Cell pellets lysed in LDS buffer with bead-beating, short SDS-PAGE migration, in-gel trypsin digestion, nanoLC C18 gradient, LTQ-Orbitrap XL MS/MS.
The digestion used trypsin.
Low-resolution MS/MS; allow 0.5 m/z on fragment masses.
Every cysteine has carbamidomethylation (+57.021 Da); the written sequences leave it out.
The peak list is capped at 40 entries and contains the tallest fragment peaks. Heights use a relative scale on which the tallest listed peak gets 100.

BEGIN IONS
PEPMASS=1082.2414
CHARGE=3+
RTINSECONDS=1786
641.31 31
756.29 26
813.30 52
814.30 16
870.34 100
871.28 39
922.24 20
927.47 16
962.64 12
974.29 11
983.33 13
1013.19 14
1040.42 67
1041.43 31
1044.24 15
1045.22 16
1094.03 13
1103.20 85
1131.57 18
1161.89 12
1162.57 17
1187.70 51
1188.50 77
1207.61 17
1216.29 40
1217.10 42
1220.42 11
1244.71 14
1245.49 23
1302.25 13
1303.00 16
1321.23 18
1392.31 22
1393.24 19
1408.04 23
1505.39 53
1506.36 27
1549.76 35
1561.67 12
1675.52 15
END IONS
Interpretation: SGTLTYEAVGQLTALGLGQSSAVGIGGDPINGLK (0.90)
PTMs: none
Calculated mass: 3243.6987 Da
Intensity explained: 72%
Backbone bonds with an ion: 14 of 33
Residues whose order the peaks leave open: S1-V9, G10-L12, L15-L17, G18-S20, S21-V23, P29-I30, N31-L33
Annotated peaks:
- 870.34: y9
- 1103.20: b23^2
- 1188.50: b25^2
- 1040.42: y11
- 813.30: y8
- 1217.10: b26^2
- 871.28: y9 isotope
- 1549.76: b33^2
- 1041.43: y11 isotope
- 641.31: y6
- 756.29: y7
- 1408.04: b30^2
- 1245.49: b27^2
- 922.24: b9
- 1131.57: b24^2
- 1162.57: y25^2
- 1207.61: b26-18^2
- 814.30: y8 isotope
- 927.47: y20^2
- 1675.52: b17
- 1013.19: y22^2
- 983.33: y10
- 1094.03: b23-18^2
- 962.64: y21^2
- 974.29: b20^2
- 1220.42: b12